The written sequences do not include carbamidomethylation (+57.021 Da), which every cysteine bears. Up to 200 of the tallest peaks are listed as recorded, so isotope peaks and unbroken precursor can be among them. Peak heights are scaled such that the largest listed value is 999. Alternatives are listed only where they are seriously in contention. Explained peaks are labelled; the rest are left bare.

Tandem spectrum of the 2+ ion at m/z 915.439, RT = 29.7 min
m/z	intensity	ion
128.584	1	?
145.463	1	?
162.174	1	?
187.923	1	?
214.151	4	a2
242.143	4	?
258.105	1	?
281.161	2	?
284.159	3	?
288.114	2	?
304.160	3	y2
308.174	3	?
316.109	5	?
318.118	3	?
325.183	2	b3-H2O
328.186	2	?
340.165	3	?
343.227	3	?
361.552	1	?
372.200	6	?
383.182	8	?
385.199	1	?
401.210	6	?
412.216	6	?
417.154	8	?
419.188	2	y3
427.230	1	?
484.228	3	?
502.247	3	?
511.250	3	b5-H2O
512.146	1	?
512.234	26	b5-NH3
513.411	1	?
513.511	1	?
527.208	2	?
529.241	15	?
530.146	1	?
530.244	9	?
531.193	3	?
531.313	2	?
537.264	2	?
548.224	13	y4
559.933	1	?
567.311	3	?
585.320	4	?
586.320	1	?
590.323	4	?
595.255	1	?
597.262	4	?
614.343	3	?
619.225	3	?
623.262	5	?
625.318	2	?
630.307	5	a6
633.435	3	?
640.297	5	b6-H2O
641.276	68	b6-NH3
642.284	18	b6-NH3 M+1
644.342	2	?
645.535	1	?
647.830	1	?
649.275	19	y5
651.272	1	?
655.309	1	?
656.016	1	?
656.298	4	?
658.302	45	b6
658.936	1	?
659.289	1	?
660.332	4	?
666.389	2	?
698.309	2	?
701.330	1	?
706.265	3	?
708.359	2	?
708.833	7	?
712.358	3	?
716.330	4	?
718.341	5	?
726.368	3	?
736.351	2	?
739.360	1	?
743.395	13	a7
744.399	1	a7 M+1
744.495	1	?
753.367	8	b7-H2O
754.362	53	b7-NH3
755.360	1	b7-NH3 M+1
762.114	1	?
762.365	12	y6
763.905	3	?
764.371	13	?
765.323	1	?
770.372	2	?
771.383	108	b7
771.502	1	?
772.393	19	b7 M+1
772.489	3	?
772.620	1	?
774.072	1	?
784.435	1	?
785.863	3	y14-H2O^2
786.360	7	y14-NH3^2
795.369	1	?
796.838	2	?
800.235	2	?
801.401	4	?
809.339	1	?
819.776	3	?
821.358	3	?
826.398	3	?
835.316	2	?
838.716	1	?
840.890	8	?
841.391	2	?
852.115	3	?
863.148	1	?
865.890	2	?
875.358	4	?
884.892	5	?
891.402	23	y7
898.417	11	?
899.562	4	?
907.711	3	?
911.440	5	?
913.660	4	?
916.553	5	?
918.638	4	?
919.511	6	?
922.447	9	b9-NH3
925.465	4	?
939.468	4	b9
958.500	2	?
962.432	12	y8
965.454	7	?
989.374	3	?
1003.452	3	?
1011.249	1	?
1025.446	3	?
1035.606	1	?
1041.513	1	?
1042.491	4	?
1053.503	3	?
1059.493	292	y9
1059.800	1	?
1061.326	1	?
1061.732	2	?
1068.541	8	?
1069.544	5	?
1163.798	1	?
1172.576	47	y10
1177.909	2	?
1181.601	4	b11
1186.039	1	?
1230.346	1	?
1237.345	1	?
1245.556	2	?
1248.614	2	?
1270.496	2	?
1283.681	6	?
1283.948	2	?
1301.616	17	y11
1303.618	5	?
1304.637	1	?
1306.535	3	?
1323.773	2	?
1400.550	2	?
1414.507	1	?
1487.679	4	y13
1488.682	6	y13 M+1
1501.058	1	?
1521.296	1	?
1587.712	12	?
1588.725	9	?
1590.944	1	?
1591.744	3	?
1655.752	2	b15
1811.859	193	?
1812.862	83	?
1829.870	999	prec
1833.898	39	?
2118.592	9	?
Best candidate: QLTGEELPAELTEDER, probability 0.99
Calculated mass: 1828.8691 Da
Matched intensity: 72%
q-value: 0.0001
Source protein: BHLH domain-containing protein (PDIGIT_LOCUS1072, A0A9W4U2U4)
Residues: 451-466
Protein's organism: Periconia digitata
Measured neutral mass: 1828.863 Da
Order not shown by the fragments: Q1-T3, G4-E5

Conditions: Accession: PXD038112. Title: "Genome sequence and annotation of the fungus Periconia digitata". The sample was sourced from Periconia digitata. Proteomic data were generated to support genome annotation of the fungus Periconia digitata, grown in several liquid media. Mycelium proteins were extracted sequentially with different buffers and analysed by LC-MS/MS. Conditions of this sample: strain: Y3 (CNCM I-4278); material: mycelium. Enzyme: trypsin. Spectra from timsTOF Pro.